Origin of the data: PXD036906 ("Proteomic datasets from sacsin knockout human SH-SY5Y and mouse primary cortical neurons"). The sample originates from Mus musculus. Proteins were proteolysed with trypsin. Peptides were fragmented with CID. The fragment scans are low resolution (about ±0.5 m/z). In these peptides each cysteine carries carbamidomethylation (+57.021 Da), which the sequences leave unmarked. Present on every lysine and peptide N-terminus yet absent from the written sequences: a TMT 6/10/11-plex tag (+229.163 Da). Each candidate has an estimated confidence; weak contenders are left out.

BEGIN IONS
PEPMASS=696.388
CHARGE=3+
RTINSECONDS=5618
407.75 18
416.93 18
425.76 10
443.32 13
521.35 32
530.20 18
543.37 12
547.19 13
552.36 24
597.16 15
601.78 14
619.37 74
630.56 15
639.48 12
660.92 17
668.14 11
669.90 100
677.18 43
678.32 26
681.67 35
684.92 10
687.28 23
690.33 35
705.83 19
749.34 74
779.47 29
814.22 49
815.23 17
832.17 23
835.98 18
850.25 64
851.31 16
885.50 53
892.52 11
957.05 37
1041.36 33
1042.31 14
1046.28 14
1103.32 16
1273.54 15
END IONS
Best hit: GFLSDTPVGVAHFILER
Estimated confidence: very strong, 99%
Runners-up: -
Protein match: IQ motif and SEC7 domain-containing protein 2 (Iqsec2, Q5DU25); Organism: Mus musculus; Stretches of unproven order: G1-L3, S4-D5, P7-V8
Assigned peaks:
ion	m/z
y3	416.93
y4	530.20
y5	677.18
y6	814.22
y6++	407.75
y7	885.50
y7++	443.32
y9	1041.36
y9++	521.35
y11++	619.37
y12++	669.90
b3	547.19
b5	749.34
b6	850.25
b6++	425.76
b8	1046.28
b9	1103.32
b9++	552.36
b10++	601.78
b11	1273.54
b12++	705.83
b13++	779.47
b14++	835.98
b15++	892.52
b16++	957.05
y12-H2O++	660.92
b6-H2O	832.17
b9-H2O++	543.37
parent-H2O+++	690.33
y6 M+1	815.23
b6 M+1	851.31
y9 M+1	1042.31